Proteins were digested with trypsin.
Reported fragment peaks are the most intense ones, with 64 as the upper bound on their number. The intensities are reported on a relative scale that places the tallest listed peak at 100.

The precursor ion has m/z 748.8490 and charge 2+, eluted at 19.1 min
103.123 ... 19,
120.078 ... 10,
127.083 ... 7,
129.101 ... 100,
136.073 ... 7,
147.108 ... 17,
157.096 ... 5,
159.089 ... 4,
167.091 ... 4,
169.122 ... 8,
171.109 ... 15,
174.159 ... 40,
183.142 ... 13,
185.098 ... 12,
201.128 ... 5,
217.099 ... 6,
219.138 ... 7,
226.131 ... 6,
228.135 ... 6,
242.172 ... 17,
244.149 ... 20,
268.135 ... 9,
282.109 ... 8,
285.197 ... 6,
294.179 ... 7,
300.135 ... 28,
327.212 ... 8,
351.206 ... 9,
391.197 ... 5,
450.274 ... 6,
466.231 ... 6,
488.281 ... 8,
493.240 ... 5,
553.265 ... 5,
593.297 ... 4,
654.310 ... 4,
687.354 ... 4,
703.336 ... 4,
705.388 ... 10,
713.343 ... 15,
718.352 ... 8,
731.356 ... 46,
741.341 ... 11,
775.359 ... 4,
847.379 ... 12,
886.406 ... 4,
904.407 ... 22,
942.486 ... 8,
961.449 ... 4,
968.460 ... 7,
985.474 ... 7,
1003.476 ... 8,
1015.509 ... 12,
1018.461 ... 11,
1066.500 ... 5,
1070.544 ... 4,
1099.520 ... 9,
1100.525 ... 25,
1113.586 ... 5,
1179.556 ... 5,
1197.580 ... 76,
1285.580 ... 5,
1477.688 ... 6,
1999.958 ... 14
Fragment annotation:
294.179 y2 +FK
351.206 y3 +G
466.231 y4 +N[Deamidated]
553.265 y5 +S
654.310 y6 +T
741.341 y7 +S
904.407 y8 +Y
1003.476 y9 +V
1100.525 y10 +P
1197.580 y11 +P
593.297 b6
129.101 y1-H2O
886.406 y8-H2O
985.474 y9-H2O
493.240 y9-H2O++
1179.556 y11-H2O
282.109 b3-H2O
157.096 a2
120.078 imm(F)
136.073 imm(Y)
Matches: {"PSDPPVYSTSN[Deamidated]GFK": "high, 99%"}
Mods: deamidation on N11; Calculated monoisotopic mass: 1495.6831 Da; Precursor mass error: +0.2 ppm; Intensity explained: 41%; Order not fixed by the main ion series: P1-D3, F13-K14